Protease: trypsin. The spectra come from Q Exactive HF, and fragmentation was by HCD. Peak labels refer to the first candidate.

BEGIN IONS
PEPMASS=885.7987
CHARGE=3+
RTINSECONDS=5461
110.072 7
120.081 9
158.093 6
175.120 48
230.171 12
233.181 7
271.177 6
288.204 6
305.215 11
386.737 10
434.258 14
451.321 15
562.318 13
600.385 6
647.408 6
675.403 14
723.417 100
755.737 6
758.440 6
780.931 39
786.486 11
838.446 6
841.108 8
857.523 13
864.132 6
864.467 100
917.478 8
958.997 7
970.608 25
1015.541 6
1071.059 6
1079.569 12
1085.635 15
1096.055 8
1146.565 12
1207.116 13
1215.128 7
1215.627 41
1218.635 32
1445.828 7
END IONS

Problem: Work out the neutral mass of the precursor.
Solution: Subtract 1.00728 from the m/z and multiply the result by 3: 2654.374 Da.

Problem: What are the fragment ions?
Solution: y1 +R at 175.120 | y2 +L at 288.204 | y5 +QAL at 600.385 | y7 +SV at 786.486 | y8 +A at 857.523 | y9 +L at 970.608 | y10 +D at 1085.635 | y13 +FGR at 1445.828 | y13++ at 723.417 | y14++ +D at 780.931 | y15++ +D at 838.446 | y17++ +AS at 917.478 | b1 +[TMTpro]-E at 434.258 | b2 +Q at 562.318 | b3 +L at 675.403 | y1-NH3 at 158.093 | y2-NH3 at 271.177 | b4-CH4SO at 758.440 | b8-CH4SO at 1146.565 | a3 at 647.408 | prec-CH4SO+++ at 864.467 | imm(F) at 120.081 | cleaved tag at 305.215

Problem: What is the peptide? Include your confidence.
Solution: {"[TMTpro]-EQLM[Oxidation]ASDDFGRDLASVQALLR": 0.99}